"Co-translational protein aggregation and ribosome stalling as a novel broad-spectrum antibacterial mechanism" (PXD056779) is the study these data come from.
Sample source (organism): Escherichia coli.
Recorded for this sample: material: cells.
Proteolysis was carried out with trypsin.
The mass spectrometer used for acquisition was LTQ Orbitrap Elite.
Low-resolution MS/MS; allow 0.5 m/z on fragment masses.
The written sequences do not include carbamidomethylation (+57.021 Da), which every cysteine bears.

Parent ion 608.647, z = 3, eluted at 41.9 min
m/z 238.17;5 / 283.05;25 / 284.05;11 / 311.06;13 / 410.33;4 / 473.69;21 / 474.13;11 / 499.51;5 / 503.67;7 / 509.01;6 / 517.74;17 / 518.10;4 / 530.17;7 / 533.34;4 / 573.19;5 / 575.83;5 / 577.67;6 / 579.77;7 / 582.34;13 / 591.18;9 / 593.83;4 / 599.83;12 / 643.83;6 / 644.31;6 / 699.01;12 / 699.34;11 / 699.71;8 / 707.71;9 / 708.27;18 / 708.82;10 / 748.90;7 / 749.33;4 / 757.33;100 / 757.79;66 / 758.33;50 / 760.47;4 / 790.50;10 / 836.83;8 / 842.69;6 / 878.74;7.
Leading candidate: YFVQQVIRPSSKENE
ID confidence: 99%
Close rivals: none
Chemical formula: C81H126N22O26
Share of listed intensity explained: 38%
From protein: Undecaprenyl-phosphate 4-deoxy-4-formamido-L-arabinose transferase (arnC, Q8XDZ5)
Protein's organism: Escherichia coli
Measured neutral mass: 1822.919 Da
Residues the ladder does not order: Y1-F2, Q4-I7, P9-E15
Fragment ions: 311.06 = b2; 410.33 = b3; 473.69 = y8++; 509.01 = b8-H2O++; 517.74 = b8++; 699.01 = y12-H2O++; 708.27 = y12++; 757.33 = y13++; 790.50 = y7; 878.74 = b7